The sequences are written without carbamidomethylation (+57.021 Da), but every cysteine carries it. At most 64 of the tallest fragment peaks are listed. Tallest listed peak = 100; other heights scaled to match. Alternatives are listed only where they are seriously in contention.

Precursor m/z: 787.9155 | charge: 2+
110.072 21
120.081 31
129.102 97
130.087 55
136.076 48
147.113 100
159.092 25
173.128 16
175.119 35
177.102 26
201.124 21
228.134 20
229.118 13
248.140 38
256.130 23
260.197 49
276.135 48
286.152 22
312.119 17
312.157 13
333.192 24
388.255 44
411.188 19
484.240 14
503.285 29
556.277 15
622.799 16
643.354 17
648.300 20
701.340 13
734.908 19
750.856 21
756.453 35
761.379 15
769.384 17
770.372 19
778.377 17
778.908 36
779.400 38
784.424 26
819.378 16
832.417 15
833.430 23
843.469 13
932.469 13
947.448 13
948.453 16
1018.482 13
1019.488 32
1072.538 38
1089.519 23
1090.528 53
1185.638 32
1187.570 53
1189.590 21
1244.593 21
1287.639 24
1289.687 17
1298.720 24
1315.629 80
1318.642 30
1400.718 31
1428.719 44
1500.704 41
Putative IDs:
1. REPFLLSGGDDGALK	0.99
PTMs: none
Chemical formula: C69H111N19O23
Mass error: +4.1 ppm
Backbone bonds with an ion: 9 of 14
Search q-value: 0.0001
Protein: Glutamate-rich WD repeat-containing protein 1 (GRWD1, Q9BQ67)
Location: 319-333
Measured neutral mass: 1573.816 Da
Order not shown by the fragments: R1-E2, P3-L5, G8-D10
Peak identities:
- 147.113: y1
- 129.102: y1-H2O
- 1315.629: b13
- 130.087: y1-NH3
- 1187.570: b11
- 260.197: y2
- 1428.719: b14
- 388.255: y4
- 1072.538: b10
- 779.400: p-NH3++
- 778.908: p-H2O++
- 756.453: b6
- 1400.718: y14-H2O
- 120.081: F immonium
- 503.285: y5
- 1287.639: a13
- 286.152: b2
- 201.124: int. LS
- 1244.593: b12
- 1289.687: y13
- 643.354: b5
- 173.128: int. LS-CO
- 622.799: b12++
- 819.378: y9
- 701.340: y14-NH3++
- 932.469: y10
- 843.469: b7

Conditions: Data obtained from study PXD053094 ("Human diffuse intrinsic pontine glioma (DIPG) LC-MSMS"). Sample source (organism): Homo sapiens. Sample details: material: anti-Flag immunoprecipitate from whole-cell lysate; extract: Flag affinity pull-down, SDS-PAGE gel bands. Protein cleavage by trypsin. These are HCD spectra acquired on Q Exactive HF.